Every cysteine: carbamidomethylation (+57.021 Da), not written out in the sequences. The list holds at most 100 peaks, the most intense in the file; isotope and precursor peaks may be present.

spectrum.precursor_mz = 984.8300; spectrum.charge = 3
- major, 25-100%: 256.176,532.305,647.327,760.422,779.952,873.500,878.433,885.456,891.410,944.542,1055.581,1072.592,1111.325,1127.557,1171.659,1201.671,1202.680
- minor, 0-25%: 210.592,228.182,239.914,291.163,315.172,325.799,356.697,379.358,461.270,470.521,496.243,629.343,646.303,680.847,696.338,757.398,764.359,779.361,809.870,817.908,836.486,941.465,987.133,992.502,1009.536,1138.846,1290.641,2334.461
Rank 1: RVPEFQQQNYTENFVQAILDAGLGSK (prob. 99%)
Elemental formula: C131H202N36O42 | Matched intensity: 60% | Backbone bonds with an ion: 16 of 25 | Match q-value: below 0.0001 | Organism: Caenorhabditis elegans | Measured neutral mass: 2951.468 Da | Residues whose order the peaks leave open: R1-V2, P3-F5, Q8-N9, E12-F14, G22-L23, G24-K26
Annotated peaks: y10 at 944.542; y8 at 760.422; y11 at 1072.592; b14 2+ at 891.410; y9 at 873.500; y12 at 1171.659; y6 at 532.305; y11-NH3 at 1055.581; b9 at 1127.557; y7 at 647.327; b2 at 256.176; b7 at 885.456; b6 at 757.398; b10 at 1290.641; b11 2+ at 696.338; b5 at 629.343; a2 at 228.182; y5 at 461.270; b5 2+ at 315.172; y3 at 291.163

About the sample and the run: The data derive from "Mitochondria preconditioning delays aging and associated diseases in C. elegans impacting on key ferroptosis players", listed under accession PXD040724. Organism(s): Caenorhabditis elegans. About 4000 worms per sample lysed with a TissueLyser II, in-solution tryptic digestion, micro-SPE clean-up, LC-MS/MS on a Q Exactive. Sample conditions: material: whole worms; extract: tryptic digest of worm lysate. Protease: trypsin. Acquisition instrument: Q Exactive.